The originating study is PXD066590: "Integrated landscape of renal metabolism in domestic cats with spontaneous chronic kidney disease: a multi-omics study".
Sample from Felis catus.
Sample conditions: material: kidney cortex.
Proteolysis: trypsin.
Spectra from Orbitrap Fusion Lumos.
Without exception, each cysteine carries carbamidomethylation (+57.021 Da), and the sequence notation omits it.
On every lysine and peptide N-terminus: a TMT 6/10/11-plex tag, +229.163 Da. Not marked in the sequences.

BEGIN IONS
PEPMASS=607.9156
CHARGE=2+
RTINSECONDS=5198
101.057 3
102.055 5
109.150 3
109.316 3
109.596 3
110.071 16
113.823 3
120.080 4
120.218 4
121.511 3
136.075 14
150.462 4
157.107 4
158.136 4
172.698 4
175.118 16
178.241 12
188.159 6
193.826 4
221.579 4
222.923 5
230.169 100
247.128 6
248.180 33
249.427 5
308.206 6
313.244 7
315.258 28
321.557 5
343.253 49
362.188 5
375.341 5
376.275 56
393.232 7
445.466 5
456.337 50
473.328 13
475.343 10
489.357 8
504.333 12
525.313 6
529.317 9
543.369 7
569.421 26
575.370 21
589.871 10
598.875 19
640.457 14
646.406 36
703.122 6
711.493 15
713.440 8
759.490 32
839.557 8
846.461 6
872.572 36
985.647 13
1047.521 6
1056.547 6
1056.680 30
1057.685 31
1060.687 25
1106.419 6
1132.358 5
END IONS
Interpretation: LLIAAQK, 0.99
Mods: only the fixed ones
Formula: C51[13C]8H105N11[15N]2O13
Error: +0.2 ppm
Matched intensity: 53%
Cleavages seen: 6 of 6
Protein: Erlin (ERLIN2, A0ABI7YK97)
Residues: 247-253
Taxon: Felis catus
Neutral mass: 1213.817 Da
Fragment annotation:
ion	m/z
intact tag	230.169
a1	315.258
b1	343.253
y1	376.275
b2	456.337
y2	504.333
b3	569.421
y3	575.370
b4	640.457
y4	646.406
b5	711.493
y5	759.490
b6	839.557
y6	872.572